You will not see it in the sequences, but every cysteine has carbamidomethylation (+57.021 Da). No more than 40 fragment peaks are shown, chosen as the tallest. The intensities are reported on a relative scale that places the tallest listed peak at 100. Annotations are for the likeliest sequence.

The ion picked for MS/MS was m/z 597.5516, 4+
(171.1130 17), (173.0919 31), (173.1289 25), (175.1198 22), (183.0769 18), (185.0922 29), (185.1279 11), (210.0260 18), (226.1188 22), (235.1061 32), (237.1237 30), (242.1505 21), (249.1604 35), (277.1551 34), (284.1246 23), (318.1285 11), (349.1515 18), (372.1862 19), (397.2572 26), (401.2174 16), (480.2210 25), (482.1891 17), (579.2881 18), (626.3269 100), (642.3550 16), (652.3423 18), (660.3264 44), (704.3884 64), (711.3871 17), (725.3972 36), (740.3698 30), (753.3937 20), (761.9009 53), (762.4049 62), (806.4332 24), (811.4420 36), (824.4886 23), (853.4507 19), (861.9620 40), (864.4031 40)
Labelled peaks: a2 at 173.0919, b2-18 at 183.0769, b3-18 at 284.1246, int TTD at 318.1285, y3 at 397.2572, y6 at 626.3269, y13^2 at 704.3884, y7 at 725.3972, y21^3 at 753.3937, y14^2 at 761.9009, y14^2 13C at 762.4049, y15^2 at 811.4420, y8 at 853.4507, y16^2 at 861.9620
Suggested sequence: EATTDFTVDSRPLTQVGGDHIK
Estimated probability: 0.90
Modifications: none
Chemical formula: C102H163N29O37
Calculated mass: 2386.1765 Da
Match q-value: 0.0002
Order not shown by the fragments: A2-F6, S10-T14, G17-D19, H20-K22

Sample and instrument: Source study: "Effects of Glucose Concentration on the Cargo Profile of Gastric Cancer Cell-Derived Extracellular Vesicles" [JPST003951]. The sample was taken from Mus musculus. Recorded for this sample: strain: GAN-KP gastric cancer cells; material: extracellular vesicles from conditioned medium. Protease used: trypsin. Run on Q Exactive.